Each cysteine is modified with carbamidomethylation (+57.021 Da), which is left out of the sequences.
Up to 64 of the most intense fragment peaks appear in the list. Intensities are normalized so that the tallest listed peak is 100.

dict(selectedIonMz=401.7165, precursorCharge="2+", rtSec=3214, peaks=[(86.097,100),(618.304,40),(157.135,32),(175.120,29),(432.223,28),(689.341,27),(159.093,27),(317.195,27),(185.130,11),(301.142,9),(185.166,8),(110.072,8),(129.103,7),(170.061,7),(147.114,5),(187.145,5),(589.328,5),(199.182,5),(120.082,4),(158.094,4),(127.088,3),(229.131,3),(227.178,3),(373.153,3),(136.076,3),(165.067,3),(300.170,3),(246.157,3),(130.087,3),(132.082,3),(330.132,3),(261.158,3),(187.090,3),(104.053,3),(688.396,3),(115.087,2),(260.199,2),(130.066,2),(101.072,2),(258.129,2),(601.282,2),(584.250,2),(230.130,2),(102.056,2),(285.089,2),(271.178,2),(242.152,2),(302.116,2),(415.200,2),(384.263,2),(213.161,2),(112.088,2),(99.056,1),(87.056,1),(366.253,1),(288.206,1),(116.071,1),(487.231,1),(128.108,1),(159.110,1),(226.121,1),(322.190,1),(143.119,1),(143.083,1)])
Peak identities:
86.097: imm. L/I
112.088: imm. R-NH3
115.087: internal-AA-CO
143.083: internal-AA
157.135: a2+
158.094: y1-NH3+
159.093: imm. W
175.120: y1+
185.130: b2+
229.131: y2-NH3+
246.157: y2+
300.170: y3-NH3+
301.142: y5-NH3++
302.116: internal-WD
317.195: y3+
373.153: internal-AWD
415.200: y4-NH3+
432.223: y4+
601.282: y5-NH3+
618.304: y5+
689.341: y6+
Match: LAWDAAR (99%)
Chemical formula: C36H55N11O10 | Monoisotopic mass: 801.4133 Da | Error: +6.4 ppm | Share of listed intensity explained: 74% | Cleavages seen: 6 of 6 | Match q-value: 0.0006 | Species: Bombyx mori | Measured neutral mass: 801.418 Da

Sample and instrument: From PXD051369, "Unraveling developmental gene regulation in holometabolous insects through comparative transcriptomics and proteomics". The sample was prepared from Bombyx mori. Conditions of this sample: material: whole animal; time: egg, freshly laid (white); stage: egg. Proteolytic enzyme: trypsin. Spectra from Orbitrap Exploris 480, fragmentation method HCD.